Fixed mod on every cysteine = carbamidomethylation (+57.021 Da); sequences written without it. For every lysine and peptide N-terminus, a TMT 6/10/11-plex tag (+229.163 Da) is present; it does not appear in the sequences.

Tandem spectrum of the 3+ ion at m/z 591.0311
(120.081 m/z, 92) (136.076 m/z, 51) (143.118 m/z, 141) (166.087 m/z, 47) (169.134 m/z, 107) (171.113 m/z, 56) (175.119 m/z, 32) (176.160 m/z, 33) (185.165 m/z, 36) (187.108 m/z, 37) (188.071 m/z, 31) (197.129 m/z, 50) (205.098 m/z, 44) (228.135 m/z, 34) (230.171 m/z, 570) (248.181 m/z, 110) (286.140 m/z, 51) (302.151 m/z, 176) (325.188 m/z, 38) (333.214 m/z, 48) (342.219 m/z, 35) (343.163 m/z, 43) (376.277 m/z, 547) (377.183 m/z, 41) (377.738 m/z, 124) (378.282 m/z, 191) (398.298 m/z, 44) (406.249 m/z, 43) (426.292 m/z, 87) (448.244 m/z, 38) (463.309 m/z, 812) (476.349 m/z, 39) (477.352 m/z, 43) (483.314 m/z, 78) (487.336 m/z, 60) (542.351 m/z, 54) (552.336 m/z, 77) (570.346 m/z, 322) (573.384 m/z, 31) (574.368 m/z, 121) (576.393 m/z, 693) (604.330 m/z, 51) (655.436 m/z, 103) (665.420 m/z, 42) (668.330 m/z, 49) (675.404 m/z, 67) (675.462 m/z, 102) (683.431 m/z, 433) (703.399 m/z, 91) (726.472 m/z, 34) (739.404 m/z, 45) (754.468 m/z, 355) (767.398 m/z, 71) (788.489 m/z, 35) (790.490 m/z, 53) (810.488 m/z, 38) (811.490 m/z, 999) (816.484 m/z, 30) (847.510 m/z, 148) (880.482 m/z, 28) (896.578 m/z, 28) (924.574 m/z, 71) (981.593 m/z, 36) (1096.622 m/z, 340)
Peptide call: PVGSLAGIGDVLSK, secure, 99%
Mass error: +3.3 ppm
Species: Mus musculus
Order not shown by the fragments: P1-V2
Assigned peaks:
  811.490 b7
  463.309 y2
  576.393 y3
  230.171 cleaved tag
  376.277 y1
  683.431 b5
  754.468 b6
  1096.622 b10
  570.346 b4
  847.510 y6
  143.118 internal GI-CO
  655.436 a5
  675.462 y4
  426.292 b2
  483.314 b3
  552.336 b4-H2O
  924.574 b8
  171.113 internal GI
  542.351 a4
  790.490 y5
  286.140 internal IGD
  398.298 a2
  343.163 internal GIGD
  665.420 b5-H2O
  981.593 b9
  228.135 internal GIG
  726.472 a6
  896.578 a8

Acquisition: The material is from Mus musculus. Sample conditions: material: spinal cord, Triton X-100 insoluble fraction; extract: 0.5% Triton X-100 insoluble fraction. Digestion enzyme: trypsin. Run on Orbitrap Fusion Lumos.